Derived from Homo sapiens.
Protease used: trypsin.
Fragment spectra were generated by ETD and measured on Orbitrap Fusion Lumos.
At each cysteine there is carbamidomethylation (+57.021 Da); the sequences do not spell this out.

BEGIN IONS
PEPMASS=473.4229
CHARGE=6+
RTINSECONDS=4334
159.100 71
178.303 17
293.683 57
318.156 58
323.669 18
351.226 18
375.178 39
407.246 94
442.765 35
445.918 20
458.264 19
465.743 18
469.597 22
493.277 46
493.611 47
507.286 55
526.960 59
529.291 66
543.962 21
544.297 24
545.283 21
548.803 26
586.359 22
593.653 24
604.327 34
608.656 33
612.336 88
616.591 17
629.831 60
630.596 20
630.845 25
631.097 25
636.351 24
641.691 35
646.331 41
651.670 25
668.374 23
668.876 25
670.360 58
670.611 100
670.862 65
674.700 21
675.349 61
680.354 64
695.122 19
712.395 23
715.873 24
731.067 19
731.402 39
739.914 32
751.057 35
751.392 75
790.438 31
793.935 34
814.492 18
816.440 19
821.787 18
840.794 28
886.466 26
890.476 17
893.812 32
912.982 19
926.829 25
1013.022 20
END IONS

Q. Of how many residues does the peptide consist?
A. 26 residues.

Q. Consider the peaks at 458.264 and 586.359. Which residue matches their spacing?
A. With a residue mass of 128.095, lysine (K) matches the gap of 128.095.

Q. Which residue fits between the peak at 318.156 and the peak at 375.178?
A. The residue mass of glycine (G) is 57.021, which matches the gap of 57.022.

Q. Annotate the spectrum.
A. 159.100 [z1 +R], 458.264 [z3 +IW], 586.359 [z4 +K], 293.683 [z4^2+], 407.246 [z6^2+ +QV], 442.765 [z7^2+ +A], 507.286 [z8^2+ +E], 604.327 [z10^2+ +HG], 668.374 [z11^2+ +K], 445.918 [z11^3+], 469.597 [z12^3+ +A], 493.277 [z13^3+ +A], 526.960 [z14^3+ +T], 593.653 [z16^3+ +AE], 636.351 [z17^3+ +K], 731.067 [z20^3+ +GLN], 318.156 [c2 +HY], 375.178 [c3 +G], 545.283 [c5 +GL], 646.331 [c6 +T], 323.669 [c6^2+], 816.440 [c8 +GL], 465.743 [c9^2+ +N], 629.831 [c12^2+ +KAE], 680.354 [c13^2+ +T], 715.873 [c14^2+ +A], 751.392 [c15^2+ +A], 543.962 [c16^3+ +K], 608.656 [c18^3+ +HG], 651.670 [c19^3+ +E], 675.349 [c20^3+ +A], 751.057 [c22^3+ +QV], 814.492 [z6+1], 493.611 [z13^3+ isotope], 544.297 [c16^3+ isotope], 668.876 [z11^2+ isotope], 731.402 [z20^3+ isotope]

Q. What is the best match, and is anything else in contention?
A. HYGGLTGLNKAETAAKHGEAQVKIWR, 99%